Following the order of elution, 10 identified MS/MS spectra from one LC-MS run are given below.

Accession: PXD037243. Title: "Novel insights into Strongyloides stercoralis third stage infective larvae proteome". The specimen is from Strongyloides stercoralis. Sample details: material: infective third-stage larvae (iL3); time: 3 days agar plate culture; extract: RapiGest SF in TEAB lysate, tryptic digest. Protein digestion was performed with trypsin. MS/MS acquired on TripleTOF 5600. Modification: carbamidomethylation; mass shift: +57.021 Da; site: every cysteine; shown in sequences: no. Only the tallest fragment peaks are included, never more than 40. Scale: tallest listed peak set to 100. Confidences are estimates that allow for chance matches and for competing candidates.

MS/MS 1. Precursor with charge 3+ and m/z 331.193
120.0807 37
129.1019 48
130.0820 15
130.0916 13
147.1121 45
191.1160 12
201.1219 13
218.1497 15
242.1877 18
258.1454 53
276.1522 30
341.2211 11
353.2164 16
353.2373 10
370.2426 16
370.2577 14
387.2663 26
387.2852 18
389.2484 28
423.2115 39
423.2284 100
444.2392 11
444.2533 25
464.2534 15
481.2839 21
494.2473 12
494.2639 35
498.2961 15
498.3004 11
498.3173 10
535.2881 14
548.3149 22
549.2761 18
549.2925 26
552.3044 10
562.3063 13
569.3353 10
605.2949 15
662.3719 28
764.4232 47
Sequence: KLQQAFEK
Match confidence: 99%
Not ruled out: none
Backbone bonds with an ion: 6 of 7
Organism: Strongyloides stercoralis
What each peak is: 423.2284 y3, 258.1454 y2-H2O, 129.1019 y1-H2O, 147.1121 y1, 120.0807 Imm-F, 494.2639 y4, 276.1522 y2, 481.2839 b4-NH3, 242.1877 b2, 370.2426 b3, 353.2164 b3-NH3, 605.2949 y5-NH3, 498.3004 b4, 569.3353 b5, 552.3044 b5-NH3

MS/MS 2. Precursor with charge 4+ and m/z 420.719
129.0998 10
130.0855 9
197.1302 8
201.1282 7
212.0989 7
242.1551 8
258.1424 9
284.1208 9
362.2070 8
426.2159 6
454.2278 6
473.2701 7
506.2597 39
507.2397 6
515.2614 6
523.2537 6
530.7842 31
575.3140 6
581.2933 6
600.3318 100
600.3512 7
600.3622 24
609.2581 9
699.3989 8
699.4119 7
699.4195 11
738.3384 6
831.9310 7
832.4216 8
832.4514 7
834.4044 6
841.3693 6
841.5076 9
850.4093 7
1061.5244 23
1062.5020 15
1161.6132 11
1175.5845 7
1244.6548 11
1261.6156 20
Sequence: GEHGNNKLPNLSGSQK
Match confidence: 90%
Not ruled out: none
Backbone bonds with an ion: 5 of 15
What each peak is: 506.2597 y5, 1061.5244 b10, 1261.6156 b12, 258.1424 y2-NH3, 130.0855 y1-NH3, 362.2070 y3, 832.4216 b8-H2O, 850.4093 b8

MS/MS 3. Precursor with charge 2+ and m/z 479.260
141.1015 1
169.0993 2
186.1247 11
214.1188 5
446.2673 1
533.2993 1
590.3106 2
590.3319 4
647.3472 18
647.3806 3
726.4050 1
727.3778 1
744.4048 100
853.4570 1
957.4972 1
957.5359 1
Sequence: NVPGGSASLR
Match confidence: 99%
Not ruled out: none
Backbone bonds with an ion: 5 of 9
Organism: Strongyloides stercoralis
What each peak is: 744.4048 y8, 647.3472 y7, 186.1247 a2, 214.1188 b2, 590.3319 y6, 727.3778 y8-NH3, 533.2993 y5, 446.2673 y4

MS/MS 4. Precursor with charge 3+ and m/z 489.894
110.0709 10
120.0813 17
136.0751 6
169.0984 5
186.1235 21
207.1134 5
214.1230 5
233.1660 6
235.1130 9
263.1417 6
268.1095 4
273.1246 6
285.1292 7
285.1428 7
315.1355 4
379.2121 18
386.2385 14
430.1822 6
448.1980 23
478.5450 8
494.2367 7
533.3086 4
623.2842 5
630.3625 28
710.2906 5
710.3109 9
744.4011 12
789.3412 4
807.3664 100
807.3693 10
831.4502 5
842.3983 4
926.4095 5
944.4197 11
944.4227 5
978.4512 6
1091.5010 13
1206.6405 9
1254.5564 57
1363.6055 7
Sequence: NVYFHPSEDFGR
Match confidence: 99%
Not ruled out: none
Backbone bonds with an ion: 8 of 11
Organism: Strongyloides stercoralis
What each peak is: 807.3664 y7, 1254.5564 y10, 448.1980 int. YFH, 186.1235 a2, 379.2121 y3, 120.0813 Imm-F, 1091.5010 y9, 110.0709 Imm-H, 710.3109 y6, 494.2367 y4, 136.0751 Imm-Y, 263.1417 int. VY, 623.2842 y5, 926.4095 y8-H2O, 944.4227 y8

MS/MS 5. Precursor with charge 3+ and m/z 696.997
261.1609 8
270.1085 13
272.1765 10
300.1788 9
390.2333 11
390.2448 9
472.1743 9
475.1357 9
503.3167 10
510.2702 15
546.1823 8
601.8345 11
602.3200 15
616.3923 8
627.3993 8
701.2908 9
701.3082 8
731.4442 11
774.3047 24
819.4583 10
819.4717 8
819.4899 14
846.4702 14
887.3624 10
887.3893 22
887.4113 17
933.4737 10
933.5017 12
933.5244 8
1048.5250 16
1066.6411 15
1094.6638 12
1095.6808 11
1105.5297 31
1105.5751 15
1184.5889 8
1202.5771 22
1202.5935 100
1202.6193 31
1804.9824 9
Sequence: LWDEDDLPGDSDDLLGSVK
Match confidence: 99%
Not ruled out: none
Backbone bonds with an ion: 11 of 18
What each peak is: 1202.5935 y12, 1105.5297 y11, 774.3047 b6, 887.3893 b7, 1048.5250 y10, 846.4702 y8, 270.1085 int. PGD, 933.5017 y9, 731.4442 y7, 390.2333 y4, 272.1765 a2, 503.3167 y5, 475.1357 int. DEDD, 472.1743 int. PGDSD, 300.1788 b2, 1184.5889 y12-H2O, 616.3923 y6

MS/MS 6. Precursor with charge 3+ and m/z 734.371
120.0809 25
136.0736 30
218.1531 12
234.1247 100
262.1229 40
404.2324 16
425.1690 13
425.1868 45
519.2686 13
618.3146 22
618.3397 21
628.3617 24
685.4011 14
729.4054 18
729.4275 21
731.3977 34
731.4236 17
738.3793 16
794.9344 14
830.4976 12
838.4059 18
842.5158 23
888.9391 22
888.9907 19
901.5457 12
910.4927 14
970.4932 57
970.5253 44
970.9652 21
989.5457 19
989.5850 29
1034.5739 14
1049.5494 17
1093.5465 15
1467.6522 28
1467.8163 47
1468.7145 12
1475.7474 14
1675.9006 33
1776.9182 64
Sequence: NFYTSLSEDDKAVIVDWAK
Match confidence: 90%
Not ruled out: none
Backbone bonds with an ion: 10 of 18
Organism: Strongyloides stercoralis
What each peak is: 234.1247 a2, 1776.9182 y16, 970.4932 y17^2, 425.1868 b3, 262.1229 b2, 731.3977 y6, 136.0736 Imm-Y, 120.0809 Imm-F, 618.3397 y5, 404.2324 y3, 738.3793 y13^2, 1475.7474 y13, 794.9344 y14^2, 519.2686 y4, 218.1531 y2, 830.4976 y7

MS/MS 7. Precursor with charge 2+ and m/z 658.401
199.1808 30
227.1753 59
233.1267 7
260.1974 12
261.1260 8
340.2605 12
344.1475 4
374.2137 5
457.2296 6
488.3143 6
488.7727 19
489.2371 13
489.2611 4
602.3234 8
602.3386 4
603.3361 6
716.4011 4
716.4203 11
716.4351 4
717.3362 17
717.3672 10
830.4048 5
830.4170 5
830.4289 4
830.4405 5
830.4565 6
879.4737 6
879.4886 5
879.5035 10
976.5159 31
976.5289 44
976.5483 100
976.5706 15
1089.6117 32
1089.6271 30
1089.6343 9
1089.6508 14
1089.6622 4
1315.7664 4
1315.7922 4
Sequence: LILPYLDIDIK
Match confidence: 99%
Not ruled out: none
Backbone bonds with an ion: 7 of 10
Organism: Strongyloides stercoralis
What each peak is: 227.1753 b2, 976.5289 y8, 1089.6117 y9, 199.1808 a2, 488.7727 y8^2, 489.2371 int. PYLD, 340.2605 b3, 260.1974 y2, 716.4203 y6, 261.1260 int. PY, 602.3234 int. PYLDI, 233.1267 int. PY-CO, 457.2296 int. LDID, 488.3143 y4, 603.3361 y5, 879.4886 y7, 1315.7922 prec, 344.1475 int. DID

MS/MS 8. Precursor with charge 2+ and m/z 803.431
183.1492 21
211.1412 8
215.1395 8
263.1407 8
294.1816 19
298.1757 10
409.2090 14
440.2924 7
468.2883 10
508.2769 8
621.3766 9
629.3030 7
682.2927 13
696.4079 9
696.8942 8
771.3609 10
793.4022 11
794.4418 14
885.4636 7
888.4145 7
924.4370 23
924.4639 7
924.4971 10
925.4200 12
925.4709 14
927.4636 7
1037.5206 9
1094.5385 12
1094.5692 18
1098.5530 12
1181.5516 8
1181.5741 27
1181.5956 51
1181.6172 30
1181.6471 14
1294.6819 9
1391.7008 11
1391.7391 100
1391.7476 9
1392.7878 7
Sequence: LTPISGLMGDLVDFK
Match confidence: 99%
Not ruled out: none
Backbone bonds with an ion: 10 of 14
Organism: Strongyloides stercoralis
What each peak is: 1391.7391 y13, 1181.5956 y11, 924.4370 y8, 294.1816 y2, 1094.5692 y10, 409.2090 y3, 794.4418 prec-H2O^2, 793.4022 y7, 298.1757 int. PIS, 1037.5206 y9, 1294.6819 y12, 215.1395 b2, 508.2769 y4

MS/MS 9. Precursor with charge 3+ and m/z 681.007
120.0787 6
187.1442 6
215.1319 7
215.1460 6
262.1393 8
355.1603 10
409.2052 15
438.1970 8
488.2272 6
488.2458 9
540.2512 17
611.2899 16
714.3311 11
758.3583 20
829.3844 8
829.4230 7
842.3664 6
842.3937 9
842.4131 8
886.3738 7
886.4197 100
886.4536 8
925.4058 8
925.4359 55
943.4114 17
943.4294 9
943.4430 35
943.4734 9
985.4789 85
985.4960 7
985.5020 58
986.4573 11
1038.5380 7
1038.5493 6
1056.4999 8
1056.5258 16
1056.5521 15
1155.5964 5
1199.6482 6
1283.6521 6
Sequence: LTGTDPEQTIVGAFAMFDK
Match confidence: 99%
Not ruled out: none
Backbone bonds with an ion: 11 of 18
What each peak is: 886.4197 y8, 985.4789 y9, 925.4359 b9-H2O, 943.4430 b9, 758.3583 y6, 540.2512 y4, 611.2899 y5, 1056.5258 b10, 409.2052 y3, 714.3311 b7, 355.1603 int. PEQ, 842.3937 b8, 829.3844 y7, 262.1393 y2, 1283.6521 b13, 187.1442 a2, 120.0787 Imm-F, 1155.5964 b11

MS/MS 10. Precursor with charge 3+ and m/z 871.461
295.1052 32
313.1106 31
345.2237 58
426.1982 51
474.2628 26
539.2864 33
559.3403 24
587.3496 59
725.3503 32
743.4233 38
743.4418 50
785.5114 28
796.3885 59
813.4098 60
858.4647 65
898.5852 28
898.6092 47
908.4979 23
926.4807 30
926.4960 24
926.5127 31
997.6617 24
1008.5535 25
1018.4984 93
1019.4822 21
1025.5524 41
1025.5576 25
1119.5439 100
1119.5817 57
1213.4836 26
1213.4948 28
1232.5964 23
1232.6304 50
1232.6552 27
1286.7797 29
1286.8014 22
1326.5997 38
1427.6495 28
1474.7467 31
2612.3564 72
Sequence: TCTAQHDVAGDGITSTVLLIGELLK
Match confidence: 90%
Not ruled out: none
Backbone bonds with an ion: 7 of 24
Organism: Strongyloides stercoralis
What each peak is: 1018.4984 b20-H2O^2, 2612.3564 prec, 1326.5997 b13, 898.5852 y8, 785.5114 y7, 1213.4948 b12, 1427.6495 b14, 559.3403 y5, 997.6617 y9, 1286.8014 y12